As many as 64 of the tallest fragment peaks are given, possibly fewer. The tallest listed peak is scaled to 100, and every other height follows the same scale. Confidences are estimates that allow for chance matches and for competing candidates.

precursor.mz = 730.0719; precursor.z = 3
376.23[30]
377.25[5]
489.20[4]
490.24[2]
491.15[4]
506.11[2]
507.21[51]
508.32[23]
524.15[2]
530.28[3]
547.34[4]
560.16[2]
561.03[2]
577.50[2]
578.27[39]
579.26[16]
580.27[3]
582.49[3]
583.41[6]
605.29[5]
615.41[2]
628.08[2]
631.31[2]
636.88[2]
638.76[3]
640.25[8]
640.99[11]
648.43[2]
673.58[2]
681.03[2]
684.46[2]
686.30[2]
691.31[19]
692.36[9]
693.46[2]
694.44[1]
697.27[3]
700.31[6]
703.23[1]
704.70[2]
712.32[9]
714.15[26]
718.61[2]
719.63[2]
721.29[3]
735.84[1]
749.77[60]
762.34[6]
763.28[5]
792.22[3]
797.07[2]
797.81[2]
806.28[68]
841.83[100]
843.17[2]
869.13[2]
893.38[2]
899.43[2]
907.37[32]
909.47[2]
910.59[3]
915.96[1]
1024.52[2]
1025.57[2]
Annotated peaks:
- y1, 376.23
- y2, 507.21
- y3, 578.27
- y4, 691.31
- y5, 762.34
- y6, 909.47
- y7, 1024.52
- b7++, 547.34
- b9++, 640.25
- b10++, 714.15
- b11++, 749.77
- b12++, 806.28
- b13++, 841.83
- b14++, 907.37
- y2-H2O, 489.20
- y1 M+1, 377.25
- y2 M+1, 508.32
- y3 M+1, 579.26
- y4 M+1, 692.36
Possible peptides:
* (tmt)-WQHLADLADFALAMK(tmt) - 99%
Chemical formula: C96[13C]8H160N22[15N]2O25S | Theoretical neutral mass: 2187.1916 Da | Explained intensity: 80% | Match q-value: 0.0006 | Protein: Adenylate cyclase type 3 (ADCY3, O60266) | Protein positions: 1010-1024 | Observed mass: 2187.194 Da

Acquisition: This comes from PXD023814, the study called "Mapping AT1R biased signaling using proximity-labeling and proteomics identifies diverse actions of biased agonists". The sample comes from Homo sapiens. Experimental condition: material: cells (streptavidin-enriched proximity-labeled proteins); genotype: doxycycline-inducible AT1R-APEX overexpression; extract: biotin-streptavidin enrichment; method: TMT multiplexed labeling, Orbitrap. Digestion enzyme: trypsin. Fragmentation: CID. Fragments were measured at unit resolution, so match them within 0.5 m/z.